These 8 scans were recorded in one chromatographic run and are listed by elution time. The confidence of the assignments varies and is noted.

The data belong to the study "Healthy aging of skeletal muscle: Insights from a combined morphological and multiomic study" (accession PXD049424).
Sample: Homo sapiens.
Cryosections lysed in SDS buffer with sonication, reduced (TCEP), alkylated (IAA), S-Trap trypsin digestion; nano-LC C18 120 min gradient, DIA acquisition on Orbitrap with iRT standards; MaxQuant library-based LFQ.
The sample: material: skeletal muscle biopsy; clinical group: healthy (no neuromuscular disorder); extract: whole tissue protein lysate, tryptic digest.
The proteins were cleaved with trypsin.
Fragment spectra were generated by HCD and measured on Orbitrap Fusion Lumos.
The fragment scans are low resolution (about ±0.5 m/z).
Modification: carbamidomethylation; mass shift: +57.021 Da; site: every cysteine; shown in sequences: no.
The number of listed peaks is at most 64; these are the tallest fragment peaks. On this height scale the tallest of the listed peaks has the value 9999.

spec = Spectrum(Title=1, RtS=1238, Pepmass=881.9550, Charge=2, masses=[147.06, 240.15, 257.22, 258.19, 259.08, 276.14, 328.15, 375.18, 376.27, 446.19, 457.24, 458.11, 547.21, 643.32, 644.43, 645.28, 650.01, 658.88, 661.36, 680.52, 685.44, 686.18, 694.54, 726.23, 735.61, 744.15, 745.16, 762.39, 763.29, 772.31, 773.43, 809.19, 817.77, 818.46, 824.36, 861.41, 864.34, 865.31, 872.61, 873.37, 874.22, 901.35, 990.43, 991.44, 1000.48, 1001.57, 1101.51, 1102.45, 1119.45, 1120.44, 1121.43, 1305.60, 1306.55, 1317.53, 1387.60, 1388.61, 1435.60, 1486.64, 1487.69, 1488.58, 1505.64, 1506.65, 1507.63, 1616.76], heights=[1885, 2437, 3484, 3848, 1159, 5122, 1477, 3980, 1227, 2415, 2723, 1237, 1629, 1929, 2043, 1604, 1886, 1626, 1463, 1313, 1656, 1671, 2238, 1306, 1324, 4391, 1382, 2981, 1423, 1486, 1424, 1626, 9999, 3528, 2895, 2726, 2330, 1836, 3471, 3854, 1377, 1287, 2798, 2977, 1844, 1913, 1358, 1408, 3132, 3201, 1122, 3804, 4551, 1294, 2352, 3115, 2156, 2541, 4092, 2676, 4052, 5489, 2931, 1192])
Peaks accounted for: {"y1 +K": 147.06, "y2 +E": 276.14, "y3 +V": 375.18, "y4 +A": 446.19, "y5 +T": 547.21, "y6 +N": 661.36, "y7 +T": 762.39, "y8 +V": 861.41, "y9 +E": 990.43, "y10 +E": 1119.45, "y11 +W": 1305.60, "y13 +AE": 1505.64, "y14 2+ +K": 817.77, "b2 +KK": 257.22, "b3 +A": 328.15, "b4 +E": 457.24, "b5 +W": 643.32, "b6 +E": 772.31, "b7 +E": 901.35, "b8 +V": 1000.48, "b9 +T": 1101.51, "b11 2+ +NT": 658.88, "b12 +A": 1387.60, "b12 2+": 694.54, "b13 +V": 1486.64, "y10-NH3": 1102.45, "y14-NH3": 1616.76, "b2-NH3": 240.15, "y11-H2O 2+ or y6-NH3": 644.43, "prec-H2O 2+": 872.61, "y3 M+1": 376.27, "y7 M+1": 763.29}
Peptide: KKAEWEEVTNTAVEK selected as M+1
P(correct): 0.99
Also possible: none close
Bond coverage: 14 of 14; Residues whose order the peaks leave open: none

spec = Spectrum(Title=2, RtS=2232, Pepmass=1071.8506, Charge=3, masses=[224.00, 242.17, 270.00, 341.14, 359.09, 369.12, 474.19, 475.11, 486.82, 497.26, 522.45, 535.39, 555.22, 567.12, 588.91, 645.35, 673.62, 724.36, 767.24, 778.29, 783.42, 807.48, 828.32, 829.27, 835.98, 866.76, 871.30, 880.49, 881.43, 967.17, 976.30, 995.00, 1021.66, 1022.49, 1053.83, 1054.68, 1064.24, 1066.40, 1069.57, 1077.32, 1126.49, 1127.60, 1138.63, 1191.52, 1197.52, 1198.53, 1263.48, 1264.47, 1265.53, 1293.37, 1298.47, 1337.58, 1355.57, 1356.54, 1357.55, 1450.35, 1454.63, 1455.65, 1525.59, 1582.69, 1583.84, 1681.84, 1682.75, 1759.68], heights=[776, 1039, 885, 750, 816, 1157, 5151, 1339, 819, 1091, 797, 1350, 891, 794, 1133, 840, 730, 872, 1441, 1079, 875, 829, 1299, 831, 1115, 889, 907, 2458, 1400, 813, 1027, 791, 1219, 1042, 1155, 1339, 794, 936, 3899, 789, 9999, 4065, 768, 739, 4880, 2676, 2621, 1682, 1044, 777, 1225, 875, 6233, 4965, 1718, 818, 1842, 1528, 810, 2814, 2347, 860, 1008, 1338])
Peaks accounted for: {"y4": 474.19, "y8": 828.32, "y10 2+ +SG": 486.82, "y11 2+ +P": 535.39, "y12 +G": 1126.49, "y13 +A": 1197.52, "y14 +T": 1298.47, "y15 +G": 1355.57, "y16 +V": 1454.63, "y17 +A": 1525.59, "y18 +G": 1582.69, "y19 +V": 1681.84, "y22 2+ +P(+15.99)GV": 976.30, "b3 +GPS": 242.17, "b9": 778.29, "b12 +GNK": 1077.32, "b14 +GE": 1263.48, "b17 2+ +P(+15.99)GV": 767.24, "b20 +VGA": 1759.68, "b20 2+": 880.49, "y15-H2O": 1337.58, "b3-H2O": 224.00, "b18-H2O 2+": 807.48, "b19-H2O 2+": 835.98, "b20-H2O 2+": 871.30, "y4 M+1": 475.11, "y8 M+1": 829.27, "y12 M+1": 1127.60, "y13 M+1": 1198.53, "b14 M+1": 1264.47, "y15 M+1": 1356.54, "y18 M+1": 1583.84, "y19 M+1": 1682.75}
Peptide: GPSGPP(+15.99)GPDGNKGEP(+15.99)GVVGAVGTAGPSGPSGLP(+15.99)GER
P(correct): 0.35
Also possible: none close

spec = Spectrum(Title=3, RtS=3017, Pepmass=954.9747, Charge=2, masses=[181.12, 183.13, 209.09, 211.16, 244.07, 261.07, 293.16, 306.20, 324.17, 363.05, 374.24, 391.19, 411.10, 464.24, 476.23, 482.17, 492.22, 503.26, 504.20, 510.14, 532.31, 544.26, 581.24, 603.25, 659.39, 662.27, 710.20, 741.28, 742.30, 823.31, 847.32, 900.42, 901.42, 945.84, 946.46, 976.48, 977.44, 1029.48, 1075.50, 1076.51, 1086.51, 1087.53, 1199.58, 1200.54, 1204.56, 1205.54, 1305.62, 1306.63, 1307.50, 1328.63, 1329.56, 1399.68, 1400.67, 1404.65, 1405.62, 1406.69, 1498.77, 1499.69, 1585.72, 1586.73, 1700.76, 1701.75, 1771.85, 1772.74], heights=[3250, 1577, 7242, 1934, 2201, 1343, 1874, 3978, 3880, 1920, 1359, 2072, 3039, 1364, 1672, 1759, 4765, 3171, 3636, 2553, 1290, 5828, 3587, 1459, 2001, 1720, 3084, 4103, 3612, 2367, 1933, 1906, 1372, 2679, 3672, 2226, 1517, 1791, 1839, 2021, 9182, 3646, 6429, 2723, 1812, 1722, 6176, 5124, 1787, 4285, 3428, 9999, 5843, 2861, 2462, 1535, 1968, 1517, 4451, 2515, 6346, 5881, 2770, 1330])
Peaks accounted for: {"y4": 544.26, "y5 +D": 659.39, "y7 +QI": 900.42, "y8 +E": 1029.48, "y9 +G": 1086.51, "y10 +L": 1199.58, "y11 +E": 1328.63, "y12 +A": 1399.68, "y13 +V": 1498.77, "y14 +S": 1585.72, "y15 +D": 1700.76, "y16 +A": 1771.85, "b2 +HA": 209.09, "b3 +D": 324.17, "b4 +S": 411.10, "b5 +V": 510.14, "b6 +A": 581.24, "b7 +E": 710.20, "b8 +L": 823.31, "b5-H2O": 492.22, "a2": 181.12, "a5": 482.17, "prec-H2O 2+": 946.46, "y7 M+1": 901.42, "y9 M+1": 1087.53, "y10 M+1": 1200.54, "y11 M+1": 1329.56, "y12 M+1": 1400.67, "y13 M+1": 1499.69, "y14 M+1": 1586.73, "y15 M+1": 1701.75, "y16 M+1": 1772.74}
Peptide: HADSVAELGEQIDNLQR(+14.02)
P(correct): 0.85
Also possible: none close
Bond coverage: 12 of 16; Residues whose order the peaks leave open: Q11-I12, N14-R17

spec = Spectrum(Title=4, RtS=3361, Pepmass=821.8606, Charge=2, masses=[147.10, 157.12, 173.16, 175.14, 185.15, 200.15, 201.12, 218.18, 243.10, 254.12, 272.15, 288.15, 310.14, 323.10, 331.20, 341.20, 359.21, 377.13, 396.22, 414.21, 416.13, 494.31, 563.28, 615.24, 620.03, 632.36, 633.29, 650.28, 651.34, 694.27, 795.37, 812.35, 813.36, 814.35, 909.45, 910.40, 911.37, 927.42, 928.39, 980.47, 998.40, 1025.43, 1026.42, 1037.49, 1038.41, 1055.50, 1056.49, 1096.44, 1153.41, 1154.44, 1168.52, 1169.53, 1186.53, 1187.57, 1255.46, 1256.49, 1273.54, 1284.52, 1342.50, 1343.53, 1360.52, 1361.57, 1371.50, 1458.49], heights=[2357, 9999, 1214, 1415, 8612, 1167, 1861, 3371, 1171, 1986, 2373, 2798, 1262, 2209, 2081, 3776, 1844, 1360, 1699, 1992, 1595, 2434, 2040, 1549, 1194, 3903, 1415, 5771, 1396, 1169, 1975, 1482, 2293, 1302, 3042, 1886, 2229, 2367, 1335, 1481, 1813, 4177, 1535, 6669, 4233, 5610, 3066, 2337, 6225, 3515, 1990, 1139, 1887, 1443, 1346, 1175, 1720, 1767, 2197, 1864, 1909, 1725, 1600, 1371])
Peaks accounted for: {"y1 +K": 147.10, "y2 +A": 218.18, "y3 +L": 331.20, "y4 +Y": 494.31, "y7 +YSS(+79.97)": 911.37, "y8 +N": 1025.43, "y9 +A": 1096.44, "y10 +G": 1153.41, "y11 +M": 1284.52, "y12 +S": 1371.50, "y13 +S": 1458.49, "b2 +AL": 185.15, "b3 +S": 272.15, "b4 +S": 359.21, "y2-H2O": 200.15, "y2-NH3": 201.12, "y5-H3PO4": 563.28, "y6-H3PO4": 650.28, "y8-H3PO4": 927.42, "y9-H3PO4": 998.40, "y10-H3PO4": 1055.50, "y11-H3PO4": 1186.53, "y12-H3PO4": 1273.54, "y13-H3PO4": 1360.52, "b3-H2O": 254.12, "b4-H2O": 341.20, "a2": 157.12, "y6-H3PO4 M+1": 651.34, "y8-H3PO4 M+1": 928.39, "y8 M+1": 1026.42, "y10-H3PO4 M+1": 1056.49, "y10 M+1": 1154.44, "y11-H3PO4 M+1": 1187.57, "y13-H3PO4 M+1": 1361.57}
Peptide: ALSSMGANYSS(+79.97)YLAK
P(correct): 0.85
Also possible: ALSSMGANYS(+79.97)SYLAK, probability 0.10
Bond coverage: 11 of 14; Residues whose order the peaks leave open: A1-L2, Y9-S11

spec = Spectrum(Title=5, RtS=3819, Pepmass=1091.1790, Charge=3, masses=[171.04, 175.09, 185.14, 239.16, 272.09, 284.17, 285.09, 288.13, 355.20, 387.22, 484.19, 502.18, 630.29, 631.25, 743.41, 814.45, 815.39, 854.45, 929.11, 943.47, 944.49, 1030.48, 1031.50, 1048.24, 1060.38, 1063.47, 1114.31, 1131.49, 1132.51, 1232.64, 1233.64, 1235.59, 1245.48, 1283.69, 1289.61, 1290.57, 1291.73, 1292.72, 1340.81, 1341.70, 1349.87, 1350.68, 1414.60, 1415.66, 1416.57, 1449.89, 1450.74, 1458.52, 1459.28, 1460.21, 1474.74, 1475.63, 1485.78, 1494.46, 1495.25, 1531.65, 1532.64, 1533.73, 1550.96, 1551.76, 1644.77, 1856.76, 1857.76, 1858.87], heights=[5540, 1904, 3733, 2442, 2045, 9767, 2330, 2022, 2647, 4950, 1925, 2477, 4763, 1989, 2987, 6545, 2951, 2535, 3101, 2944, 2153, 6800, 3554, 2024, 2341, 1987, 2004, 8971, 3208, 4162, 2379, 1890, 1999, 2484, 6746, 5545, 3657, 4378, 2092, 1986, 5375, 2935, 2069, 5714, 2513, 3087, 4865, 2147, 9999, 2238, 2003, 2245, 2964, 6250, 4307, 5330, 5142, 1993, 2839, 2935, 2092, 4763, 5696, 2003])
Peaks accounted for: {"y1 +R": 175.09, "y2 +I": 288.13, "y3 +V": 387.22, "y4 +D": 502.18, "y5 +Q": 630.29, "y6 +I": 743.41, "y7 +A": 814.45, "y8 +E": 943.47, "y9 +S": 1030.48, "y10 +T": 1131.49, "y11 +T": 1232.64, "y12 +G": 1289.61, "y14 +GQ(+0.98)": 1475.63, "y18 2+": 929.11, "y20 2+ +HT": 1048.24, "y21 2+ +M": 1114.31, "y23 2+ +EN": 1235.59, "y24 2+ +N": 1292.72, "y25 2+ +D": 1349.87, "y26 2+ +M": 1415.66, "y27 2+ +S": 1459.28, "y28 2+ +A": 1494.46, "y29 2+ +L": 1550.96, "b2 +AV": 171.04, "b3 +L": 284.17, "b4 +A": 355.20, "b13": 1414.60, "y4-H2O": 484.19, "y24-H2O 2+": 1283.69, "y28-H2O 2+": 1485.78, "y5 M+1": 631.25, "y7 M+1": 815.39, "y8 M+1": 944.49, "y9 M+1": 1031.50, "y10 M+1": 1132.51, "y11 M+1": 1233.64, "y12 M+1": 1290.57}
Peptide: AVLASMDNENMHTPDIGGQ(+0.98)GTTSEAIQDVIR
P(correct): 0.35
Also possible: AVLASMDNEN(+0.98)MHTPDIGGQGTTSEAIQDVIR, probability 0.30; AVLASMDN(+0.98)ENMHTPDIGGQGTTSEAIQDVIR, probability 0.10

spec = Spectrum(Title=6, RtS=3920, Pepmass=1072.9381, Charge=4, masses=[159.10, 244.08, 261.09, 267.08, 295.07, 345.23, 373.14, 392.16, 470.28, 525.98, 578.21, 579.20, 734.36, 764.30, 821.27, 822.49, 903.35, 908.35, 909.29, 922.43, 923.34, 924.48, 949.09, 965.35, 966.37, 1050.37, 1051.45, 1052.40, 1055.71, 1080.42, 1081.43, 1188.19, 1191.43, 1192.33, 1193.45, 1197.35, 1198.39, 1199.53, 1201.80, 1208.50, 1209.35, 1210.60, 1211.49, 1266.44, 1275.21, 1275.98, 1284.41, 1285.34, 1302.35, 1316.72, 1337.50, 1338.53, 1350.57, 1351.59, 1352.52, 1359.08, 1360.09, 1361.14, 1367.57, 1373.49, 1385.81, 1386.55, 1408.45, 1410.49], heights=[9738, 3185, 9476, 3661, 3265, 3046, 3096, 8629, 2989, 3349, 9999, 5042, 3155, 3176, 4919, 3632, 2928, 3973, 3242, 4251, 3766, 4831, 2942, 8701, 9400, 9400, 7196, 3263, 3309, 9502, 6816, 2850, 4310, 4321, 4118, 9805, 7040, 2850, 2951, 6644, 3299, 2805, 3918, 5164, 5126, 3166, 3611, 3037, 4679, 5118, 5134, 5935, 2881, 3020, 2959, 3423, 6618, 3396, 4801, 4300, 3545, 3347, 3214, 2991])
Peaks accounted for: {"y2 +NK": 261.09, "y3 +M": 392.16, "y4 +W": 578.21, "y5 +W": 764.30, "y6 +G": 821.27, "y7 +S": 908.35, "y8 +G": 965.35, "y9 +D": 1080.42, "y10 +Q": 1208.50, "y11 +E": 1337.50, "y12 +A": 1408.45, "y23 2+": 1359.08, "b2 +FF": 295.07, "b6": 734.36, "b8 +GM": 922.43, "b9 +Q": 1050.37, "b11 +FS": 1284.41, "b21 2+": 1275.21, "b12-H2O": 1367.57, "a2": 267.08, "b20-H2O 2+ or b20-NH3 2+": 1201.80, "imm(W)": 159.10, "y4 M+1": 579.20, "b9 M+1": 1051.45, "y9 M+1": 1081.43, "y10 M+1": 1209.35, "b11 M+1": 1285.34}
Peptide: FFTSHNGMQFSTWDNDNDKFEGNCAEQDGSGWWMNK selected as M+1
P(correct): 0.55
Also possible: FFTSHN(+0.98)GMQFSTWDNDNDKFEGNCAEQDGSGWWMNK, probability 0.10; FFTSHNGMQ(+0.98)FSTWDNDNDKFEGNCAEQDGSGWWMNK, probability 0.10; FFTSHNGMQFSTWDNDNDKFEGN(+0.98)CAEQDGSGWWMNK, probability 0.05

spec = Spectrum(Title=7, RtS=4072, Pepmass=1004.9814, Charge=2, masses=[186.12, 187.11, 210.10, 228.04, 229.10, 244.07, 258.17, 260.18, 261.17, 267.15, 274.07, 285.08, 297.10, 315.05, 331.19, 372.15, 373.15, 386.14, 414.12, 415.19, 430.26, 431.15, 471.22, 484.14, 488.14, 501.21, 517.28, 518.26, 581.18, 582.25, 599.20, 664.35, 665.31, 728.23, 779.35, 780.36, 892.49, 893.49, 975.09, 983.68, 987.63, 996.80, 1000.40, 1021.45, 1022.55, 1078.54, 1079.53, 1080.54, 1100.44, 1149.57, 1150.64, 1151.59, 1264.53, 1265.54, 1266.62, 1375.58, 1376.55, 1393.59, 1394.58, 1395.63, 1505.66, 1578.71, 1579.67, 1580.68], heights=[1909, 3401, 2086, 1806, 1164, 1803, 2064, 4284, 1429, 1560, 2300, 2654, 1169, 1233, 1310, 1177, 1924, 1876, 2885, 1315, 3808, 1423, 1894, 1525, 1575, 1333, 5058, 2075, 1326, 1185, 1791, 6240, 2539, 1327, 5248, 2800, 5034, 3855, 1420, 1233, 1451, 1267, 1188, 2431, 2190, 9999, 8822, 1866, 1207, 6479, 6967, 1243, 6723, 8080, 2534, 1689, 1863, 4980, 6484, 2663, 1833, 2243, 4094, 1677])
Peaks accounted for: {"y2 +LK": 260.18, "y3 +L": 373.15, "y4 +G": 430.26, "y5 +S": 517.28, "y6 +F": 664.35, "y7 +D": 779.35, "y8 +L": 892.49, "y9 +E": 1021.45, "y10 +G": 1078.54, "y11 +A": 1149.57, "y12 +D": 1264.53, "y13 +E": 1393.59, "y15 +GQ": 1578.71, "b4": 431.15, "b5 +G": 488.14, "b15": 1579.67, "y13-H2O": 1375.58, "b2-NH3": 228.04, "b3-NH3": 285.08, "b4-NH3": 414.12, "b5-NH3": 471.22, "b6-NH3": 599.20, "b7-NH3": 728.23, "b11-NH3": 1100.44, "a3": 274.07, "y5 M+1": 518.26, "y6 M+1": 665.31, "y7 M+1": 780.36, "b15 M+1": 1580.68}
Peptide: R(+0.98)SGEGQEDAGELDFSGLLK
P(correct): 0.99
Also possible: none close
Bond coverage: 14 of 18; Residues whose order the peaks leave open: R1-E4, L18-K19

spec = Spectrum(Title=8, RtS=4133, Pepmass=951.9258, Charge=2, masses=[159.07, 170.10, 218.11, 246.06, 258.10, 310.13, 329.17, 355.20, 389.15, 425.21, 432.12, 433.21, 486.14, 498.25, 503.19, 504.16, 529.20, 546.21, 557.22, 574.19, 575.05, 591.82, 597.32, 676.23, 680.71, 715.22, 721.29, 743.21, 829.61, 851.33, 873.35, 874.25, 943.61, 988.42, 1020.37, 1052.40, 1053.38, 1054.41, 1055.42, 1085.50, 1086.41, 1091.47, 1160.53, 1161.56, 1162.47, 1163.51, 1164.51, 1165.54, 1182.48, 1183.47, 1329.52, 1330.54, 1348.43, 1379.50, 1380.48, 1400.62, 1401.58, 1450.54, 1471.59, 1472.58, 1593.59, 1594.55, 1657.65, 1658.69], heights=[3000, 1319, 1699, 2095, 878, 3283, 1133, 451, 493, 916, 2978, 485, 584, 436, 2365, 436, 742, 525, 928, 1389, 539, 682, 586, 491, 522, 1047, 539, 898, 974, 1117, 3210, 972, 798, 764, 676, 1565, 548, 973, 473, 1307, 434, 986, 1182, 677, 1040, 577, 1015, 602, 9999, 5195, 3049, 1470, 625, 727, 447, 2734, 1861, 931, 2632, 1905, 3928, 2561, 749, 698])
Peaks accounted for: {"y2 +YK": 310.13, "y3 +D": 425.21, "y8": 851.33, "y9 +D(+21.98)": 988.42, "y10 +P": 1085.50, "y11 +P": 1182.48, "y11 2+": 591.82, "y12 +F": 1329.52, "y13 +A": 1400.62, "y14 +A": 1471.59, "y15 +W": 1657.65, "y15 2+": 829.61, "b2 +NM": 246.06, "b3 +W": 432.12, "b4 +A": 503.19, "b5 +A": 574.19, "b6 +F": 721.29, "b9 +PPD(+21.98)": 1052.40, "b13": 1379.50, "b15 +VD": 1593.59, "y11-H2O": 1164.51, "b4-NH3": 486.14, "b5-NH3": 557.22, "a2": 218.11, "a5": 546.21, "imm(W)": 159.07, "b3 M+1": 433.21, "b4 M+1": 504.16, "b5 M+1": 575.05, "b9 M+1": 1053.38, "y10 M+1": 1086.41, "y11 M+1": 1183.47, "y12 M+1": 1330.54, "b13 M+1": 1380.48, "y13 M+1": 1401.58, "y14 M+1": 1472.58, "b15 M+1": 1594.55, "y15 M+1": 1658.69}
Peptide: NMWAAFPPDVGGNVDYK, carrying a sodium ion in place of a proton (+21.982 Da) at an undetermined site
P(correct): 0.90
Also possible: none close